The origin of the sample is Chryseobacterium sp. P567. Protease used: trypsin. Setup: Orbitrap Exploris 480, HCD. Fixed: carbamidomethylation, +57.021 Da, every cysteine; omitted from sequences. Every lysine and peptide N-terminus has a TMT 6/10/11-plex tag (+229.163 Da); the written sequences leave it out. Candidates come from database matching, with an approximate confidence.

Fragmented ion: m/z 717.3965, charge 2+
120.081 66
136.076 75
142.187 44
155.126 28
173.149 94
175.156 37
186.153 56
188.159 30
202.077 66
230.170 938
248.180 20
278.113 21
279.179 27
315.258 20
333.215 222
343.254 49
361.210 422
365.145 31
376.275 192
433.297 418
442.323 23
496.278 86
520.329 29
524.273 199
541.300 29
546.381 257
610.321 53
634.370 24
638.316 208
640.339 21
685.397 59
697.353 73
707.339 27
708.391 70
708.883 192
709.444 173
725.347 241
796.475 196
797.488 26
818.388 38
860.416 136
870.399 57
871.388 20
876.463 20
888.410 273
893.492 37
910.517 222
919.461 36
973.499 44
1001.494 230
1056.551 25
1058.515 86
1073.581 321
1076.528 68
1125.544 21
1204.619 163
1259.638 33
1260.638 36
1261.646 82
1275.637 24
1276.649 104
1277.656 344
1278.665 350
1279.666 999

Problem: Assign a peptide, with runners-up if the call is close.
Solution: MYNSYLGK
ID confidence: 0.99

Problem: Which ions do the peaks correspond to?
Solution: {"136.08": "imm Y", "230.17": "intact tag", "278.11": "int. YN", "333.22": "a1", "361.21": "b1", "365.15": "int. YNS", "376.28": "y1", "433.30": "y2", "496.28": "a2", "524.27": "b2", "546.38": "y3", "610.32": "a3", "638.32": "b3", "697.35": "a4", "707.34": "b4-H2O", "708.39": "precursor-H2O^2", "708.88": "precursor-NH3^2", "709.44": "y4", "725.35": "b4", "796.48": "y5", "860.42": "a5", "870.40": "b5-H2O", "871.39": "b5-NH3", "888.41": "b5", "893.49": "y6-NH3", "910.52": "y6", "973.50": "a6", "1001.49": "b6", "1056.55": "y7-NH3", "1058.52": "b7", "1073.58": "y7"}

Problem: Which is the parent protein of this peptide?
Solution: DNA starvation/stationary phase protection protein (EG352_17110, A0A1Z3W7A2, Chryseobacterium indologenes), residues 151 to 158; it is shared, with other genes numbering 3.